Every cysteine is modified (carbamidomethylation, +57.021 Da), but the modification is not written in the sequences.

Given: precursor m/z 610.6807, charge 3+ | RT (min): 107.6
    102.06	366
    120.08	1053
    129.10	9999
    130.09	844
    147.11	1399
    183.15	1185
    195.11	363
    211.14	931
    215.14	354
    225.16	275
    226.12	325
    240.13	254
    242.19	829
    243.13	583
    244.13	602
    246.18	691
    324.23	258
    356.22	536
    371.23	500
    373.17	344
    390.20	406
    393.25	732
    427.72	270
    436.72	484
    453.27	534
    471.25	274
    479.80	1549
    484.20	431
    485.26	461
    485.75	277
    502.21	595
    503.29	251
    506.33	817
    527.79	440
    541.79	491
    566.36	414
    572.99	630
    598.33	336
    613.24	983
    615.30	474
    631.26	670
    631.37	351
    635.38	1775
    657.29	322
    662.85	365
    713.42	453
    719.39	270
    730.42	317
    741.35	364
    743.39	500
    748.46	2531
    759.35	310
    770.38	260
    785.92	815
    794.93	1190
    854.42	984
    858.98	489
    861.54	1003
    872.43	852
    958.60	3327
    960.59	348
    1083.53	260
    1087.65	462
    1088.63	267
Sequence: LKEEDKEPLIELFVK (confidence 0.99)
PTMs: none
Intensity explained: 86%
Bonds covered: 13 of 14
Protein: Chloride intracellular channel protein 4 (CLIC4, Q9Y696)
Taxon: Homo sapiens
Neutral mass: 1829.020 Da
Residues the ladder does not order: E4-D5
Labelled peaks:
immonium E: 102.06
immonium F: 120.08
y1-H2O: 129.10
y1-NH3: 130.09
y1: 147.11
int. PL-CO: 183.15
int. PL: 211.14
int. IE-CO: 215.14
b2-NH3: 225.16
b2: 242.19
int. IE: 243.13
int. DK: 244.13
y2: 246.18
int. PLI: 324.23
int. LIE: 356.22
b3: 371.23
int. EDK: 373.17
int. ELF: 390.20
y3: 393.25
b7-H2O²⁺: 427.72
b7²⁺: 436.72
int. EPLI: 453.27
y8²⁺: 479.80
int. KEED: 502.21
int. IELF: 503.29
y4: 506.33
b9²⁺: 541.79
int. PLIEL: 566.36
y14³⁺: 572.99
b10²⁺: 598.33
b5: 615.30
y5: 635.38
b11²⁺: 662.85
int. PLIELF: 713.42
b12²⁺: 719.39
b6: 743.39
y6: 748.46
y13-H2O²⁺: 785.92
y13²⁺: 794.93
b7-H2O: 854.42
y14²⁺: 858.98
y7: 861.54
b7: 872.43
y8: 958.60
y9: 1087.65

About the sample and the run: The sample was sourced from Homo sapiens. Sample details: material: cultured cells; method: SILAC triplex (light, medium, heavy), Q Exactive HCD DDA; mixed cell types: embryonic stem cells, embryonic stem cell-derived MSC, bone marrow-derived MSC; extract: cytosolic protein fraction; fraction: 2. Precursor fragmentation: HCD.